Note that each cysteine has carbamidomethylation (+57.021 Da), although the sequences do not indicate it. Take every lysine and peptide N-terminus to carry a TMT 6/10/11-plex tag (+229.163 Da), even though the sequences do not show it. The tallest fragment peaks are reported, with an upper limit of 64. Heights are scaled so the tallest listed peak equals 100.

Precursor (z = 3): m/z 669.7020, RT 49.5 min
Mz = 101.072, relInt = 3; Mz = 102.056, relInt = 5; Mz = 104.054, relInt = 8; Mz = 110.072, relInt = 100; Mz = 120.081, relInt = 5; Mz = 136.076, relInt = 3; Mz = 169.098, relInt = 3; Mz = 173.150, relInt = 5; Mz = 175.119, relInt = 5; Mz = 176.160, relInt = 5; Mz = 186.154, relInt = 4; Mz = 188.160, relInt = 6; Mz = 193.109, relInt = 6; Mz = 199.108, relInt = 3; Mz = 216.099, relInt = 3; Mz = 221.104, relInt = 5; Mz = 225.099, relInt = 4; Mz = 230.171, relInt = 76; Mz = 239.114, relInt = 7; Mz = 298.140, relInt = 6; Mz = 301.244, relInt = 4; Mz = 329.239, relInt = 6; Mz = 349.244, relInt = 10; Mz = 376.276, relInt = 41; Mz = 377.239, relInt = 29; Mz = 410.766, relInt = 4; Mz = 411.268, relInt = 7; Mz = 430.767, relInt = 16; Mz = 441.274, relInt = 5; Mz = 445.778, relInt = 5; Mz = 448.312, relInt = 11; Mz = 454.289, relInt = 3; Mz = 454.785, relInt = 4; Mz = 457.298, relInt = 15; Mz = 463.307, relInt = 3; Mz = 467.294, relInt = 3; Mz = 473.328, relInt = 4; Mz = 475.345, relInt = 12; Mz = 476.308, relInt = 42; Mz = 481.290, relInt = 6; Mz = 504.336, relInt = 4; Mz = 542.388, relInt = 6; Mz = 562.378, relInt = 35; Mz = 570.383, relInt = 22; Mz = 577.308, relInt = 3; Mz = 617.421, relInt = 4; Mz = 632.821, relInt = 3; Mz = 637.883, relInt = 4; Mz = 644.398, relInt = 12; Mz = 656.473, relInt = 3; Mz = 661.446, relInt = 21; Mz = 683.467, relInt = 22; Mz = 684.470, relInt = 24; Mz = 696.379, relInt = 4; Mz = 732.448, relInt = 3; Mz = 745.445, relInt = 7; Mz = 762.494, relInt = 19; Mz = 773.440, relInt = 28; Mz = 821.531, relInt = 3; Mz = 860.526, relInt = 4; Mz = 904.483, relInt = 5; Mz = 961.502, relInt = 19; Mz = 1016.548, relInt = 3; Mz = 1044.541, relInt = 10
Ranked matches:
1. FVPAEMGM(+15.99)HTVSVK (prob. 99%)
Modifications: oxidation on M8 | Bonds covered: 11 of 13 | From protein: Filamin-A (Flna, Q8BTM8) | Protein positions: 2202-2215 | Species: Mus musculus | Residues whose order the peaks leave open: P3-A4, M8-H9
Marked peaks: immonium E 102.056; immonium M 104.054; immonium H 110.072; immonium F 120.081; internal PA 169.098; internal HT-H2O 221.104; tag ion 230.171; internal HT 239.114; internal PAE 298.140; a1 349.244; y1 376.276; b1 377.239; y6-H2O^2 441.274; a2 448.312; y2 475.345; b2 476.308; y3 562.378; b4 644.398; y4 661.446; a5 745.445; y5 762.494; b5 773.440; b6 904.483; b7 961.502; b8-CH4SO 1044.541

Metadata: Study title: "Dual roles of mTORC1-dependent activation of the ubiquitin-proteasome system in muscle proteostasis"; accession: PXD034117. This sample is of Mus musculus origin. Experimental condition: material: skeletal muscle. Proteins were cut into peptides with trypsin. Spectra were acquired on Q Exactive HF.